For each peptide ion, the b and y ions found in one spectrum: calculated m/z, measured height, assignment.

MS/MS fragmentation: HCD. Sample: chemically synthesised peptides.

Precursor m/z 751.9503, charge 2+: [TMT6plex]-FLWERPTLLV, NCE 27
231.170 11 y2
377.239 43 b1
481.276 22 b5++
490.323 27 b2
542.355 13 y5
580.327 7 b7++
636.869 24 b8++
676.402 11 b3
693.411 100 b9++
698.456 20 y6
805.445 22 b4
827.499 8 y7
961.546 7 b5
1013.578 18 y8
1126.662 23 y9
1272.730 4 b8

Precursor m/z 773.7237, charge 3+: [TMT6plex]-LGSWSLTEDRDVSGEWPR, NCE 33
175.119 23 y1
272.172 26 y2
343.254 22 b1
400.276 6 b2
458.251 75 y3
487.308 12 b3
551.275 100 y9++
608.789 74 y10++
644.315 15 y5
673.387 12 b4
687.864 16 b10++
731.347 21 y6
745.378 51 b11++
760.419 25 b5
780.376 4 y13++
794.912 6 b12++
830.416 31 y7
838.428 5 b13++
866.939 7 b14++
873.503 16 b6
916.932 6 y15++
931.460 99 b15++
945.442 15 y8
960.448 6 y16++
974.551 9 b7
988.958 37 y17++
1024.500 32 b16++
1073.026 10 b17++
1103.593 18 b8
1218.620 19 b9

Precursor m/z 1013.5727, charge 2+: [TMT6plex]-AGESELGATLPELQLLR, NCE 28
175.119 42 y1
301.207 49 b1
487.271 69 b3
574.303 18 b4
642.430 80 y5
703.346 83 b5
816.430 76 b6
868.525 100 y7
873.452 46 b7
944.489 62 b8
981.609 23 y8
1045.536 51 b9
1082.657 52 y9
1158.620 95 b10
1210.715 76 y11
1323.799 46 y12
1384.716 37 b12
1539.874 30 y14

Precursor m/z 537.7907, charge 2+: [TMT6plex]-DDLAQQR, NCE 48
175.119 44 y1
303.178 8 y2
345.197 17 b1
431.236 3 y3
460.224 100 b2
502.273 6 y4
573.308 53 b3
615.357 36 y5
644.345 29 b4
730.384 17 y6
772.404 6 b5

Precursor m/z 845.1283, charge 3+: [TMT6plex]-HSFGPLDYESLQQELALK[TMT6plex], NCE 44
227.634 2 b2++
301.168 2 b3++
329.679 22 b4++
367.229 48 b1
376.276 86 y1
378.206 16 b5++
434.748 8 b6++
454.261 49 b2
489.360 63 y2
492.261 72 b7++
560.397 52 y3
573.793 4 b8++
601.330 41 b3
638.314 4 b9++
658.351 100 b4
673.481 28 y4
681.830 2 b10++
755.404 3 b5
802.524 14 y5
868.488 16 b6
930.582 7 y6
983.515 65 b7
1058.641 2 y7
1146.578 5 b8
1275.621 6 b9
1362.653 2 b10

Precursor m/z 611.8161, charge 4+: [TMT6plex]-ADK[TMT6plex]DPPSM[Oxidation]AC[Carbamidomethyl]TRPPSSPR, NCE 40
175.119 4 y1
272.172 2 y2
301.207 2 b1
320.674 2 y6++
387.250 2 b3++
398.725 2 y7++
416.234 7 b2
444.763 100 b4++
449.249 1 y8++
493.290 3 b5++
543.289 3 y5
564.783 2 y10++
585.332 3 b7++
640.341 20 y6
694.368 2 b9++
778.869 5 y14++
888.519 5 b4

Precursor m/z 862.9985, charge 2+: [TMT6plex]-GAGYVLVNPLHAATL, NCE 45
233.150 2 y2
287.192 6 b1
358.229 9 b2
415.250 19 b3
512.283 2 y5
578.314 73 b4
677.382 100 b5
790.466 71 b6
889.534 20 b7
1003.577 28 b8
1100.630 1 b9
1213.714 1 b10

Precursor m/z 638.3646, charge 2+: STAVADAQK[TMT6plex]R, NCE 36
175.119 62 y1
189.087 20 b2
260.124 67 b3
359.193 22 b4
423.753 11 y5++
459.272 13 y6++
508.806 13 y7++
544.325 47 y8++
594.849 16 y9++
731.473 47 y4
846.500 53 y5
917.537 100 y6
1016.605 27 y7
1087.642 27 y8